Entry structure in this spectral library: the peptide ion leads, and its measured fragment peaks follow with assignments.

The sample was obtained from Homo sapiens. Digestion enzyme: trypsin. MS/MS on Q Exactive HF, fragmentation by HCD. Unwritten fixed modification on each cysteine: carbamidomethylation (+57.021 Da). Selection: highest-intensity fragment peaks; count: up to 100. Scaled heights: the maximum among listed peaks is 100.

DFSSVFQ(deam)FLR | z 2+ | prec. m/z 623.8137
#1 peak 86.097 / 97 (imm(L/I))
#2 peak 87.056 / 3
#3 peak 88.040 / 4 (a1)
#4 peak 101.072 / 9
#5 peak 102.055 / 6
#6 peak 104.071 / 3
#7 peak 105.071 / 3
#8 peak 109.387 / 2
#9 peak 110.072 / 5
#10 peak 115.087 / 3
#11 peak 120.064 / 3
#12 peak 120.081 / 50 (imm(F))
#13 peak 122.082 / 2
#14 peak 129.102 / 12
#15 peak 130.067 / 2
#16 peak 130.086 / 5
#17 peak 132.065 / 3
#18 peak 136.077 / 10
#19 peak 141.102 / 2
#20 peak 143.082 / 2
#21 peak 143.118 / 7
#22 peak 147.113 / 8
#23 peak 157.061 / 3
#24 peak 157.134 / 2
#25 peak 158.094 / 4 (y1-NH3)
#26 peak 170.839 / 2
#27 peak 171.113 / 5
#28 peak 171.145 / 2
#29 peak 173.129 / 5
#30 peak 175.088 / 5
#31 peak 175.119 / 30 (y1)
#32 peak 183.115 / 2
#33 peak 183.151 / 3
#34 peak 185.130 / 4
#35 peak 185.165 / 3
#36 peak 187.072 / 3
#37 peak 187.110 / 3 (int. SV)
#38 peak 187.145 / 3
#39 peak 197.129 / 2
#40 peak 199.181 / 5
#41 peak 200.142 / 2
#42 peak 201.124 / 11
#43 peak 207.113 / 4
#44 peak 211.145 / 3
#45 peak 212.102 / 3
#46 peak 213.085 / 4
#47 peak 215.099 / 3
#48 peak 215.141 / 5
#49 peak 217.095 / 6
#50 peak 219.174 / 6
#51 peak 227.176 / 5
#52 peak 228.135 / 4
#53 peak 229.123 / 3
#54 peak 232.141 / 7
#55 peak 235.109 / 100 (a2)
#56 peak 235.163 / 4
#57 peak 243.140 / 2
#58 peak 244.169 / 4
#59 peak 256.130 / 4
#60 peak 261.157 / 2
#61 peak 263.103 / 33 (b2)
#62 peak 272.171 / 5
#63 peak 277.118 / 5 (int. FQ(deam))
#64 peak 288.203 / 9 (y2)
#65 peak 301.499 / 3
#66 peak 332.119 / 10
#67 peak 347.167 / 4
#68 peak 350.136 / 7 (b3)
#69 peak 372.183 / 3
#70 peak 401.141 / 9
#71 peak 405.209 / 2
#72 peak 418.245 / 4 (y3-NH3)
#73 peak 419.159 / 7 (b4-H2O)
#74 peak 424.190 / 2 (int. FQ(deam)F)
#75 peak 435.269 / 12 (y3)
#76 peak 468.248 / 3
#77 peak 489.279 / 3
#78 peak 492.284 / 3
#79 peak 504.255 / 2
#80 peak 510.262 / 3
#81 peak 518.285 / 2
#82 peak 546.289 / 4
#83 peak 547.252 / 8
#84 peak 564.319 / 14 (y4)
#85 peak 597.343 / 3
#86 peak 605.341 / 8
#87 peak 614.364 / 4
#88 peak 615.351 / 6
#89 peak 640.367 / 4
#90 peak 660.338 / 7
#91 peak 710.388 / 5
#92 peak 711.386 / 60 (y5)
#93 peak 736.441 / 3
#94 peak 810.454 / 18 (y6)
#95 peak 856.475 / 4
#96 peak 887.476 / 5
#97 peak 897.487 / 27 (y7)
#98 peak 948.492 / 5
#99 peak 983.515 / 3
#100 peak 984.517 / 46 (y8)
Reliability: 99%

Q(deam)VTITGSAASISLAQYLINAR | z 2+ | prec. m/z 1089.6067
#1 peak 169.134 / 9
#2 peak 173.128 / 7
#3 peak 175.120 / 45 (y1)
#4 peak 183.115 / 8
#5 peak 183.150 / 12
#6 peak 187.146 / 13 (int. TI-CO)
#7 peak 197.130 / 10 (int. TI-H2O)
#8 peak 201.125 / 18 (a2)
#9 peak 215.141 / 16 (int. TI)
#10 peak 229.122 / 15 (b2)
#11 peak 246.158 / 11 (y2)
#12 peak 272.171 / 14
#13 peak 294.151 / 15
#14 peak 312.157 / 46 (b3-H2O)
#15 peak 330.169 / 33 (b3)
#16 peak 360.204 / 28 (y3)
#17 peak 388.188 / 8
#18 peak 397.249 / 9
#19 peak 425.241 / 23 (b4-H2O)
#20 peak 443.250 / 11 (b4)
#21 peak 452.225 / 10
#22 peak 473.291 / 22 (y4)
#23 peak 495.258 / 9
#24 peak 508.267 / 8
#25 peak 513.275 / 8
#26 peak 526.289 / 19 (b5-H2O)
#27 peak 544.295 / 13 (b5)
#28 peak 557.277 / 7
#29 peak 565.302 / 14
#30 peak 570.305 / 9
#31 peak 583.314 / 9 (b6-H2O)
#32 peak 584.316 / 10
#33 peak 586.377 / 19 (y5)
#34 peak 588.319 / 8
#35 peak 600.301 / 7
#36 peak 602.326 / 8
#37 peak 610.309 / 7
#38 peak 626.333 / 7
#39 peak 628.317 / 9
#40 peak 638.323 / 7
#41 peak 642.332 / 8
#42 peak 643.320 / 7
#43 peak 652.336 / 8
#44 peak 670.340 / 17 (b7-H2O)
#45 peak 683.360 / 7
#46 peak 689.355 / 7
#47 peak 697.344 / 8
#48 peak 699.341 / 7
#49 peak 713.367 / 9
#50 peak 723.379 / 16
#51 peak 724.367 / 9
#52 peak 741.390 / 15 (b8-H2O)
#53 peak 742.380 / 9 (b8-NH3)
#54 peak 745.391 / 7
#55 peak 749.429 / 20 (y6)
#56 peak 759.395 / 8 (b8)
#57 peak 786.395 / 8
#58 peak 794.416 / 8
#59 peak 812.422 / 12 (b9-H2O)
#60 peak 830.431 / 12 (b9)
#61 peak 843.439 / 8
#62 peak 846.421 / 7
#63 peak 877.491 / 27 (y7)
#64 peak 881.464 / 8
#65 peak 899.462 / 11 (b10-H2O)
#66 peak 906.459 / 7
#67 peak 916.477 / 7
#68 peak 917.467 / 9 (b10)
#69 peak 918.440 / 7
#70 peak 932.489 / 8
#71 peak 948.530 / 50 (y8)
#72 peak 948.953 / 8
#73 peak 976.495 / 9
#74 peak 1018.532 / 10
#75 peak 1045.545 / 11
#76 peak 1058.536 / 10
#77 peak 1059.557 / 13
#78 peak 1061.591 / 31 (y9)
#79 peak 1063.563 / 10
#80 peak 1067.550 / 9
#81 peak 1071.548 / 11
#82 peak 1072.547 / 17
#83 peak 1080.563 / 12
#84 peak 1081.573 / 16
#85 peak 1148.650 / 100 (y10)
#86 peak 1149.631 / 62
#87 peak 1150.596 / 19
#88 peak 1261.720 / 32 (y11)
#89 peak 1262.701 / 23
#90 peak 1348.763 / 66 (y12)
#91 peak 1350.757 / 16
#92 peak 1419.831 / 71 (y13)
#93 peak 1420.793 / 52
#94 peak 1490.840 / 29 (y14)
#95 peak 1491.823 / 24
#96 peak 1492.796 / 16
#97 peak 1577.852 / 20 (y15)
#98 peak 1578.876 / 22
#99 peak 1634.897 / 57 (y16)
#100 peak 1735.935 / 54 (y17)
Reliability: 99%